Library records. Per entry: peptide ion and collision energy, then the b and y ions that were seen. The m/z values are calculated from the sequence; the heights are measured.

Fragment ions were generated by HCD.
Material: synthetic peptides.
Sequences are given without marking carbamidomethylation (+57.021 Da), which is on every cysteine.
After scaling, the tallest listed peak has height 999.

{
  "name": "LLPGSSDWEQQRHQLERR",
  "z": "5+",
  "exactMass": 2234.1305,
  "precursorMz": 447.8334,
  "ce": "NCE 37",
  "peakList": [[166.114, 360, "y2++"], [175.119, 999, "y1+"], [227.175, 256, "b2+"], [230.635, 12, "y3++"], [287.177, 35, "y4++"], [331.220, 116, "y2+"], [332.193, 12, "y7+++"], [351.206, 128, "y5++"], [374.879, 23, "y8+++"], [417.566, 244, "y9+++"], [419.736, 174, "y6++"], [460.263, 46, "y3+"], [460.580, 407, "y10+++"], [497.786, 46, "y7++"], [522.606, 465, "y11+++"], [554.938, 23, "b14+++"], [560.949, 128, "y12+++"], [561.816, 70, "y8++"], [573.347, 70, "y4+"], [589.959, 139, "y13+++"], [618.970, 105, "y14+++"], [625.845, 116, "y9++"], [637.977, 267, "y15+++"], [690.366, 186, "y10++"], [701.405, 35, "y5+"], [783.406, 105, "y11++"], [831.903, 23, "b14++"], [840.919, 58, "y12++"], [884.435, 35, "y13++"]]
}

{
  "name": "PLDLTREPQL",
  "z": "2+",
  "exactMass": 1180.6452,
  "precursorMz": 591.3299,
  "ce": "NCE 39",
  "peakList": [[132.102, 150, "y1+"], [211.144, 310, "b2+"], [260.160, 70, "y2+"], [326.171, 589, "b3+"], [348.706, 20, "b6++"], [357.213, 400, "y3+"], [413.227, 60, "b7++"], [439.255, 30, "b4+"], [461.753, 10, "b8++"], [486.261, 140, "y8++"], [540.303, 20, "b5+"], [642.357, 120, "y5+"], [696.404, 50, "b6+"], [743.405, 390, "y6+"], [825.446, 100, "b7+"], [856.489, 509, "y7+"], [971.516, 999, "y8+"], [1050.558, 30, "b9+"], [1084.600, 470, "y9+"]]
}

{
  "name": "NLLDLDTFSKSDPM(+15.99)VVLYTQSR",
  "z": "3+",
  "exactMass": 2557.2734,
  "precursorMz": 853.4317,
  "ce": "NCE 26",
  "peakList": [[175.119, 46, "y1+"], [228.134, 953, "b2+"], [262.151, 92, "y2+"], [341.218, 722, "b3+"], [390.210, 61, "y3+"], [456.245, 476, "b4+"], [491.257, 292, "y4+"], [569.329, 154, "b5+"], [605.318, 799, "y10++"], [654.321, 799, "y5+"], [684.356, 77, "b6+"], [723.859, 61, "b13++"], [767.405, 999, "y6+"], [770.395, 77, "y13++"], [785.404, 77, "b7+"], [797.377, 154, "b14++"], [813.911, 246, "y14++"], [846.911, 123, "b15++"], [866.473, 768, "y7+"], [887.446, 292, "y15++"], [896.445, 108, "b16++"], [937.969, 430, "y16++"], [965.541, 323, "y8+"], [995.483, 722, "y17++"], [1052.025, 415, "y18++"], [1109.538, 953, "y19++"], [1112.577, 46, "y9+"], [1166.080, 738, "y20++"], [1192.588, 46, "b21++"], [1209.630, 415, "y10+"], [1324.657, 46, "y11+"], [1349.658, 446, "b12+"], [1411.689, 184, "y12+"]]
}

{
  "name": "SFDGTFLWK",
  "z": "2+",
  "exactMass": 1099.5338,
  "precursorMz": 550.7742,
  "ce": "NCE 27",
  "peakList": [[147.113, 110, "y1+"], [235.108, 250, "b2+"], [333.192, 120, "y2+"], [350.135, 60, "b3+"], [446.276, 50, "y3+"], [507.258, 50, "y8++"], [593.345, 40, "y4+"], [694.392, 50, "y5+"], [751.414, 220, "y6+"], [866.441, 999, "y7+"]]
}

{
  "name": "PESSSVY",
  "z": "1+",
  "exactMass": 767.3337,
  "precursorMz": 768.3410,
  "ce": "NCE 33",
  "peakList": [[182.081, 80, "y1+"], [227.103, 999, "b2+"], [281.150, 110, "y2+"], [314.135, 849, "b3+"], [401.167, 240, "b4+"], [488.199, 340, "b5+"], [587.267, 160, "b6+"]]
}

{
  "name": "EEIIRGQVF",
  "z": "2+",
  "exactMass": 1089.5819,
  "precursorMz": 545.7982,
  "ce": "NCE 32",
  "peakList": [[166.086, 999, "y1+"], [259.092, 240, "b2+"], [265.155, 160, "y2+"], [372.177, 50, "b3+"], [413.725, 20, "b7++"], [606.336, 240, "y5+"], [641.362, 40, "b5+"], [698.383, 110, "b6+"], [719.420, 440, "y6+"], [826.442, 420, "b7+"], [832.504, 509, "y7+"], [925.510, 190, "b8+"], [961.547, 60, "y8+"]]
}